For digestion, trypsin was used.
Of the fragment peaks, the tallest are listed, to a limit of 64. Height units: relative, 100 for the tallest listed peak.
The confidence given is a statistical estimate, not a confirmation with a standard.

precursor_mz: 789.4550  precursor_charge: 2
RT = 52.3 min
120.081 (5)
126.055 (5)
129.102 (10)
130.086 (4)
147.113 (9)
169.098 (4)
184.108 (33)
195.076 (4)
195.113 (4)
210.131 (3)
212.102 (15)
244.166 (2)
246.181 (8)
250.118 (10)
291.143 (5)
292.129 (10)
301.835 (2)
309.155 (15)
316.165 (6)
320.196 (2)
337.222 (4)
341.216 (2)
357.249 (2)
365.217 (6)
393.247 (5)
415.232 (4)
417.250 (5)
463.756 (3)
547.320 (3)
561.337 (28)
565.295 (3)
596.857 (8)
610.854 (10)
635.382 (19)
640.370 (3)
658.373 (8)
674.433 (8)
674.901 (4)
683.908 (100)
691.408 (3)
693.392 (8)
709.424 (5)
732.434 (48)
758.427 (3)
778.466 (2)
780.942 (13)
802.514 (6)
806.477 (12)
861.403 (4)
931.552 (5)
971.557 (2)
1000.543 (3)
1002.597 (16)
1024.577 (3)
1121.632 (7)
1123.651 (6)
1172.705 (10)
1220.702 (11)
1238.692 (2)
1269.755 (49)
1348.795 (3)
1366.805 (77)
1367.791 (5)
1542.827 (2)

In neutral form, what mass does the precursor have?
Taking the proton mass 1.00728 off the m/z and then multiplying by 2 gives 1576.895 Da.

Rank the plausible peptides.
NPPPGIAEKLPAFVK, probability 99%

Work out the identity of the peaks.
* 147.113 = y1
* 246.181 = y2
* 393.247 = y3
* 561.337 = y5
* 802.514 = y7
* 931.552 = y8
* 1002.597 = y9
* 1172.705 = y11
* 1269.755 = y12
* 635.382 = y12^2+
* 1366.805 = y13
* 683.908 = y13^2+
* 732.434 = y14^2+
* 212.102 = b2
* 309.155 = b3
* 129.102 = y1-18
* 130.086 = y1-17
* 1348.795 = y13-18
* 674.901 = y13-18^2+
* 195.076 = b2-17
* 291.143 = b3-18
* 292.129 = b3-17
* 1000.543 = b10-17
* 184.108 = a2
* 780.942 = parent-17^2+
* 169.098 = int(PA)
* 195.113 = int(PP)
* 316.165 = int(PAF)
* 365.217 = int(PPGI)
* 415.232 = int(PAFV)
* 565.295 = int(PPGIAE)
* 120.081 = imm(F)

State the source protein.
Dienelactone hydrolase domain-containing protein (SMACR_05023, A0A8S9A2Q1), residues 193 to 207.